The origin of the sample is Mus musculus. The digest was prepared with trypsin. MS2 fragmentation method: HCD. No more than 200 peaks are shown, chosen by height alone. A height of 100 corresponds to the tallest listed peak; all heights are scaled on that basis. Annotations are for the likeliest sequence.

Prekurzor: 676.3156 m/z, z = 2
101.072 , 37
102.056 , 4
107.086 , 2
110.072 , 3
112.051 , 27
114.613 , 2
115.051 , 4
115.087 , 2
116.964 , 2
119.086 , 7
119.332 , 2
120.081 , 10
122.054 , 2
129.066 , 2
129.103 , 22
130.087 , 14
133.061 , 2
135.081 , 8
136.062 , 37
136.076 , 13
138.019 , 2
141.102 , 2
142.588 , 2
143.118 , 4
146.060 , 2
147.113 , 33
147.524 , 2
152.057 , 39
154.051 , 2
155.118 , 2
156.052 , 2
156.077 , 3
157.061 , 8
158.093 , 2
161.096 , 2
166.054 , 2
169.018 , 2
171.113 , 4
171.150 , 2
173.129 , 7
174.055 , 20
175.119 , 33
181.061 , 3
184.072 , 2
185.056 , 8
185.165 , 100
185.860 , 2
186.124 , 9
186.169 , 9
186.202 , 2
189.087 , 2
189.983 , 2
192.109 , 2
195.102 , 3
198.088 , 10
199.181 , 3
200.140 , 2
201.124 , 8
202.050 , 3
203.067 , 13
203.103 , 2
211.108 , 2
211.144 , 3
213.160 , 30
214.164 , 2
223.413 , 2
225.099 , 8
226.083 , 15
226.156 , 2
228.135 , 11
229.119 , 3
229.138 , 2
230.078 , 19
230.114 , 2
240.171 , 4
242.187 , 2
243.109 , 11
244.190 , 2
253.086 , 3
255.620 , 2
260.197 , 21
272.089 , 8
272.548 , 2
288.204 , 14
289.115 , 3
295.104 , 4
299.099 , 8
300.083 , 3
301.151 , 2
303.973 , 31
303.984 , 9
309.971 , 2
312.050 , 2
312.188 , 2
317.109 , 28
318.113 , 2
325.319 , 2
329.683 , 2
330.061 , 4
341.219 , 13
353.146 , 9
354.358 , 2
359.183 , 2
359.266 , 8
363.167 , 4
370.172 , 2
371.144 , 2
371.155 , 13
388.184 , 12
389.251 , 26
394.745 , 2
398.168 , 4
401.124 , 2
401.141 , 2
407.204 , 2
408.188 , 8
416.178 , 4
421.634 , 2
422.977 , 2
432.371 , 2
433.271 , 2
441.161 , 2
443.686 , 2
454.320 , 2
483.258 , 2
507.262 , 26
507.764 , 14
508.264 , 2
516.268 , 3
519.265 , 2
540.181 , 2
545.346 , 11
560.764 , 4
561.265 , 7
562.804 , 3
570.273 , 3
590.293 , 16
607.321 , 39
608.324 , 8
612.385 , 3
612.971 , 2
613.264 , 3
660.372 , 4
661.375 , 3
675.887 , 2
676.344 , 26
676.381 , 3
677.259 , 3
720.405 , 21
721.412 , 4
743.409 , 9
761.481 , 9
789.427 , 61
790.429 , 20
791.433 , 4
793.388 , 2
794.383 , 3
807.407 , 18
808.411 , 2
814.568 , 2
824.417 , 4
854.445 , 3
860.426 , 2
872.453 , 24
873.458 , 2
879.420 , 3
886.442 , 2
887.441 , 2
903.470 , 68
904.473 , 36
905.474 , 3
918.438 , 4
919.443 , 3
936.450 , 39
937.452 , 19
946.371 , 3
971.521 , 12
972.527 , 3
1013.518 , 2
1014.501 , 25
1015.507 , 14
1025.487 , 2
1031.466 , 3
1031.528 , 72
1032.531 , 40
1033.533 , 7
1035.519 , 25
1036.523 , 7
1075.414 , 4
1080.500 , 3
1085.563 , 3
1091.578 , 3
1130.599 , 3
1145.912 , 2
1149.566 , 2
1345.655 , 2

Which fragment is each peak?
[(147.11, "y1"), (260.20, "y2"), (359.27, "y3"), (545.35, "y4"), (660.37, "y5"), (807.41, "y6"), (936.45, "y7"), (1035.52, "y8"), (1149.57, "y9"), (203.07, "b2"), (317.11, "b3"), (416.18, "b4"), (129.10, "y1-H2O"), (130.09, "y1-NH3"), (242.19, "y2-H2O"), (743.41, "y6-CH4SO"), (872.45, "y7-CH4SO"), (918.44, "y7-H2O"), (971.52, "y8-CH4SO"), (1085.56, "y9-CH4SO"), (185.06, "b2-H2O"), (299.10, "b3-H2O"), (300.08, "b3-NH3"), (398.17, "b4-H2O"), (1075.41, "b9-NH3"), (289.12, "a3"), (388.18, "a4"), (102.06, "immonium E"), (318.11, "b3 13C"), (661.38, "y5 13C"), (808.41, "y6 13C"), (873.46, "y7-CH4SO 13C"), (919.44, "y7-H2O 13C"), (937.45, "y7 13C"), (972.53, "y8-CH4SO 13C"), (1036.52, "y8 13C")]

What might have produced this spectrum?
SN(deam)NVEM(ox)DWVLK
P(correct): 98%

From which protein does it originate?
Heterogeneous nuclear ribonucleoprotein H (Hnrnph1, O35737), residues 88 to 98.

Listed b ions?
b2, b3 and b4.

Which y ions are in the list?
y1, y2, y3, y4, y5, y6, y7, y8 and y9.

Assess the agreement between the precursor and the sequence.
The calculated m/z is 676.3136, so the error is +3.0 ppm.